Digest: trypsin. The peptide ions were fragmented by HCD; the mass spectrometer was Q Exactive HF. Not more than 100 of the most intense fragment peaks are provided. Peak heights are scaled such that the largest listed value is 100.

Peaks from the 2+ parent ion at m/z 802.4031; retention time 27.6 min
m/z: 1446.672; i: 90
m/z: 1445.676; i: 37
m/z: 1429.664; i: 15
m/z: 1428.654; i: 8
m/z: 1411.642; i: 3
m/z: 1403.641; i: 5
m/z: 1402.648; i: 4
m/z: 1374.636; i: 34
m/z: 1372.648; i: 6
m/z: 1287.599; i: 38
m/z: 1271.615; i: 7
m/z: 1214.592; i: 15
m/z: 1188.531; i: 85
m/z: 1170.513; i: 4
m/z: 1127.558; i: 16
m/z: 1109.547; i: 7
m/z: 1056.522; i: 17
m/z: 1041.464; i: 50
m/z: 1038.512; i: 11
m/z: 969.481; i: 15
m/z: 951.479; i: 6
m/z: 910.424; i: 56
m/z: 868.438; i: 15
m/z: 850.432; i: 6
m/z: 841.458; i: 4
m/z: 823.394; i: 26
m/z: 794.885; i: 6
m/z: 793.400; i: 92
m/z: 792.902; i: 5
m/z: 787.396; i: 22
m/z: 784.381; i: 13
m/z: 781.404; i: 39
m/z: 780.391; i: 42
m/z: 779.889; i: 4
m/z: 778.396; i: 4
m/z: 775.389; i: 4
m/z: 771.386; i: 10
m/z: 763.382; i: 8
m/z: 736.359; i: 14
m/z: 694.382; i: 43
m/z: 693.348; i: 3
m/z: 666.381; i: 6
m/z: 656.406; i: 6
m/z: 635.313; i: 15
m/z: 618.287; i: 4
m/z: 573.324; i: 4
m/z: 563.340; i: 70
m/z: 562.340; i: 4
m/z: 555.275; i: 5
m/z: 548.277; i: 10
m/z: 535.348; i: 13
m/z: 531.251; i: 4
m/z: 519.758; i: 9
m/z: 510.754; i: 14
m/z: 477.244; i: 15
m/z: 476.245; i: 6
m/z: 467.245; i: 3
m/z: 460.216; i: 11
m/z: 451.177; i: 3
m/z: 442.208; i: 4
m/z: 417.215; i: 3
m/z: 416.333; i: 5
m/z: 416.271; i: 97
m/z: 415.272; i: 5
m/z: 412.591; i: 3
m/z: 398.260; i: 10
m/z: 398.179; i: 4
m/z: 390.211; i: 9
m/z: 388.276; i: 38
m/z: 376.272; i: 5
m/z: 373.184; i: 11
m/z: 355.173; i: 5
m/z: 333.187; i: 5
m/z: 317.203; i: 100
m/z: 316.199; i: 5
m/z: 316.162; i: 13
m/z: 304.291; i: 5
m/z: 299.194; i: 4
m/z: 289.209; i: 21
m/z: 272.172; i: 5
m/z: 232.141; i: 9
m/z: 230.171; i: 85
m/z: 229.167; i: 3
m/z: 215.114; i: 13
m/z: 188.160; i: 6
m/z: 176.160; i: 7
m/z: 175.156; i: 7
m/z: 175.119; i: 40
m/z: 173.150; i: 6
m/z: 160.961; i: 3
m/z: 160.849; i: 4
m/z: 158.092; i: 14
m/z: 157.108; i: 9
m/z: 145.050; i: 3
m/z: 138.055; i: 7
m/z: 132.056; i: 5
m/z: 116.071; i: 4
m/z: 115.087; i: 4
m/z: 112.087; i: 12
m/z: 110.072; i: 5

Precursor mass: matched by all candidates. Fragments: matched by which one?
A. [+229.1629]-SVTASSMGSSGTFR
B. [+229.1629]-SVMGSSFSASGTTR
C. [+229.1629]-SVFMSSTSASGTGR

C - [+229.1629]-SVFMSSTSASGTGR.

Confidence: 0.99
Identified fragments: 175.119 -> y1, 232.141 -> y2, 333.187 -> y3, 390.211 -> y4, 477.244 -> y5, 548.277 -> y6, 635.313 -> y7, 736.359 -> y8, 823.394 -> y9, 910.424 -> y10, 1041.464 -> y11, 1188.531 -> y12, 1287.599 -> y13, 317.203 -> b1, 416.271 -> b2, 563.340 -> b3, 694.382 -> b4, 781.404 -> b5, 868.438 -> b6, 969.481 -> b7, 1056.522 -> b8, 1127.558 -> b9, 1214.592 -> b10, 1271.615 -> b11, 1372.648 -> b12, 1429.664 -> b13, 157.108 -> y1-H2O, 158.092 -> y1-NH3, 215.114 -> y2-NH3, 316.162 -> y3-NH3, 373.184 -> y4-NH3, 460.216 -> y5-NH3, 531.251 -> y6-NH3, 618.287 -> y7-NH3, 1170.513 -> y12-H2O, 398.260 -> b2-H2O, 850.432 -> b6-H2O, 951.479 -> b7-H2O, 1038.512 -> b8-H2O, 1109.547 -> b9-H2O, 289.209 -> a1, 388.276 -> a2, 535.348 -> a3, 666.381 -> a4, 793.400 -> prec-H2O²⁺, 112.087 -> imm(R-NH3), 230.171 -> tag ion